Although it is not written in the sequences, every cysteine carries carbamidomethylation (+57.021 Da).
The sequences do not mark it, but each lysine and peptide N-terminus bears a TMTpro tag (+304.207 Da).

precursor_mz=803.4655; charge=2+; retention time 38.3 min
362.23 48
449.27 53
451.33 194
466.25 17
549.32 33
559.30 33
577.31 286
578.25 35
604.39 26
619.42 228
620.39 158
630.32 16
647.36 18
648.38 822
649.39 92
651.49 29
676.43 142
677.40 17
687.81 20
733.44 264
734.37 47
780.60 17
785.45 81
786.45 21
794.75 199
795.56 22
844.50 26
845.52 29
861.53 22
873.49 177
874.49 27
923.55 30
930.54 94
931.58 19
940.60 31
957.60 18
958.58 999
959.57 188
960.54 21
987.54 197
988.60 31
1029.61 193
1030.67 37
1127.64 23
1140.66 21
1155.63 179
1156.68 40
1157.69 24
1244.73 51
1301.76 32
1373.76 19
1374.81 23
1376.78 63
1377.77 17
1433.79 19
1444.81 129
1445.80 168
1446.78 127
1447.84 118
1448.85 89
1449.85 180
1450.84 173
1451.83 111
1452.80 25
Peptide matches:
#1 GSQAPQGGPAK	0.99
Calculated mass: 1604.9131 Da; Error: +2.1 ppm; Share of listed intensity explained: 73%; From protein: Calcium/calmodulin-dependent protein kinase kinase 1 (Camkk1, P97756); Protein positions: 178-188; Precursor neutral mass: 1604.916 Da
Ion assignments:
451.33,y1
619.42,y3
676.43,y4
733.44,y5
861.53,y6
958.58,y7
1029.61,y8
1244.73,y10
362.23,b1
449.27,b2
577.31,b3
648.38,b4
873.49,b6
930.54,b7
987.54,b8
1155.63,b10
844.50,y6-NH3
940.60,y7-H2O
1140.66,y9-NH3
559.30,b3-H2O
630.32,b4-H2O
549.32,a3
845.52,a6
1127.64,a10
794.75,precursor-H2O 2+
578.25,b3 13C
649.39,b4 13C
677.40,y4 13C
734.37,y5 13C
874.49,b6 13C
931.58,b7 13C
959.57,y7 13C
988.60,b8 13C
1030.67,y8 13C
1156.68,b10 13C

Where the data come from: Sample organism: Rattus norvegicus. Proteolytic enzyme: trypsin. Spectra were acquired by CID fragmentation; the instrument was Orbitrap Fusion Lumos. Expect fragment mass errors of up to 0.5 m/z.